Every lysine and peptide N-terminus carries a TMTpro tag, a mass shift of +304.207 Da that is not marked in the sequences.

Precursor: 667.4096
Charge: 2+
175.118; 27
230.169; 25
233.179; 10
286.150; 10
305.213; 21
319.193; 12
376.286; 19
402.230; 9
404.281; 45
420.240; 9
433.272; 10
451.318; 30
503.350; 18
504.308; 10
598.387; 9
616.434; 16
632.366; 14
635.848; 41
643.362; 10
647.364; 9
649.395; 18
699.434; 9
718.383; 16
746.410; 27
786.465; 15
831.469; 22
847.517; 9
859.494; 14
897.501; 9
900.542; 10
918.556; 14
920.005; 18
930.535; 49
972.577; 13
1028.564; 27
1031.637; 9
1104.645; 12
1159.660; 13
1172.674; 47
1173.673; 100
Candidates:
  VVLGSSALQR - 99%
Mods: only the fixed ones
Chemical formula: C52[13C]7H105N15[15N]2O17
Mass error: -0.3 ppm
Explained intensity: 35%
Cleavages seen: 7 of 9
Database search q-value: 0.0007
Species: Mus musculus
Cleavage: one end was not made by the enzyme
Residues whose order the peaks leave open: G4-S6
Fragment annotation: 175.118 y(1)+; 286.150 y(2)-NH3+; 305.213 whole tag; 376.286 a(1)+; 404.281 b(1)+; 503.350 b(2)+; 616.434 b(3)+; 718.383 y(7)+; 831.469 y(8)+; 847.517 b(6)+; 900.542 b(7)-H2O+; 918.556 b(7)+; 930.535 y(9)+; 1031.637 b(8)+

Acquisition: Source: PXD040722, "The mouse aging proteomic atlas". Derived from Mus musculus. Conditions of this sample: strain: C57BL/6J; genotype: wild type; mixed in run: ages 6, 15, 24 and 30 months. The peptides result from digestion with trypsin. The measurements were made on Orbitrap Fusion Lumos.